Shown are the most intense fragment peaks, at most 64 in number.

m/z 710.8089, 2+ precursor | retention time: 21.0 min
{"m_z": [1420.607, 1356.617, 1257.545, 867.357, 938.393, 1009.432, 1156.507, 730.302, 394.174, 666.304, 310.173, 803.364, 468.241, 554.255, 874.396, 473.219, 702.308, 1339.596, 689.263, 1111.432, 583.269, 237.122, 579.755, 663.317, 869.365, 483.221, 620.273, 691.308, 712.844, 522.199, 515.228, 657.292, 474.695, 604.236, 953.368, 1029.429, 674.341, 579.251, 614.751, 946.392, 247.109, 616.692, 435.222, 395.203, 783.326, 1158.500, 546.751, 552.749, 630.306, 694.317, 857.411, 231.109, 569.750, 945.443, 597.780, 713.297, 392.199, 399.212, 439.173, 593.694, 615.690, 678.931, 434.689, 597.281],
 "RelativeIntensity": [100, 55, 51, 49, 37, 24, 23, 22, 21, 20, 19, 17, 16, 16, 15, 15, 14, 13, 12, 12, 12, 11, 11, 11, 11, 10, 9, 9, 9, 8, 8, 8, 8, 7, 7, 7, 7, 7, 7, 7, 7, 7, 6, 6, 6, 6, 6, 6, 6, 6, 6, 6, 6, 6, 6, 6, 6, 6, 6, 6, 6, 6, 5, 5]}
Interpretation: YTFAAHM(ox)DGTYK - 99%
Modified residues: oxidation on M7
Chemical formula: C64H89N15O20S
Monoisotopic mass: 1419.6129 Da
Mass error: -6.8 ppm
Backbone bonds with an ion: 9 of 11
Observed mass: 1419.603 Da
Annotation:
* 310.173 = y2
* 468.241 = y4
* 583.269 = y5
* 730.302 = y6
* 867.357 = y7
* 938.393 = y8
* 1009.432 = y9
* 1156.507 = y10
* 1257.545 = y11
* 483.221 = b4
* 554.255 = b5
* 691.308 = b6
* 953.368 = b8
* 1111.432 = b10
* 666.304 = y6-CH4SO
* 803.364 = y7-CH4SO
* 874.396 = y8-CH4SO
* 569.750 = y10-H2O²⁺
* 620.273 = y11-H2O²⁺
* 247.109 = b2-H2O
* 394.174 = b3-H2O
* 946.392 = b9-CH4SO
* 237.122 = a2
* 663.317 = a6
* 1420.607 = prec

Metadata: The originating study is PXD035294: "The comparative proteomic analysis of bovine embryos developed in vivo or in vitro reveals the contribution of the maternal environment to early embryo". Species of origin: Bos taurus. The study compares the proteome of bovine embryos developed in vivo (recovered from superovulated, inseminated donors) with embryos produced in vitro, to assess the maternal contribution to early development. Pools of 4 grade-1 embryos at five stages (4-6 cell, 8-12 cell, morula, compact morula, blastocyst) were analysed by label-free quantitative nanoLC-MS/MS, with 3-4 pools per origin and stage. Enzyme: trypsin. Data acquired on timsTOF.